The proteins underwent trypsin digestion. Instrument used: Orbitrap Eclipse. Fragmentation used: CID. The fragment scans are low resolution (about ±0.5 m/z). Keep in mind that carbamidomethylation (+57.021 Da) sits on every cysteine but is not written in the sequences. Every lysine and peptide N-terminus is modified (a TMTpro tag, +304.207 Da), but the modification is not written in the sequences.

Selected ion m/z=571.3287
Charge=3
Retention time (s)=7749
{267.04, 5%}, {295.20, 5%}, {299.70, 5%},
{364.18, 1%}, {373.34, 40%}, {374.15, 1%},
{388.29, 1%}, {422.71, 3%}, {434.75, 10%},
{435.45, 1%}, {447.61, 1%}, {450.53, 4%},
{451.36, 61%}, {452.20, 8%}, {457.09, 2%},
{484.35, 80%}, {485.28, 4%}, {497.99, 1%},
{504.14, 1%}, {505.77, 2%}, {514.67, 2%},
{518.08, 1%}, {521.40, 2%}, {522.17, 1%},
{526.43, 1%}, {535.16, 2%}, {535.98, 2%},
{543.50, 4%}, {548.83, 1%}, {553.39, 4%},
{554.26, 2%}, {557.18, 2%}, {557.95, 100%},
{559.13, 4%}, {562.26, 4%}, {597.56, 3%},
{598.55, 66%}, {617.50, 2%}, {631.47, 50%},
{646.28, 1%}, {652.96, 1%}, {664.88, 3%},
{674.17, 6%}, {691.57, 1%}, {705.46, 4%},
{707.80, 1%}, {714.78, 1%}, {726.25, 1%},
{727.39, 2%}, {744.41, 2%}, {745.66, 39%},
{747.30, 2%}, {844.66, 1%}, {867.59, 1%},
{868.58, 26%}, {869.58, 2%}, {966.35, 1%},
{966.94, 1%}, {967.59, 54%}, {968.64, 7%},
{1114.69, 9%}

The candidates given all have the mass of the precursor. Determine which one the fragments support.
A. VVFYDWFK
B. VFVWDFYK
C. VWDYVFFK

Select C (VWDYVFFK).

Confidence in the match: high, 99%
What each peak is: y1 451.36; y2 598.55; y2++ 299.70; y3 745.66; y3++ 373.34; y4 844.66; y4++ 422.71; b3 705.46; b4 868.58; b4++ 434.75; b5 967.59; b5++ 484.35; b6 1114.69; b6++ 557.95; b7++ 631.47; y1 isotope 452.20; b4 isotope 869.58; b5 isotope 968.64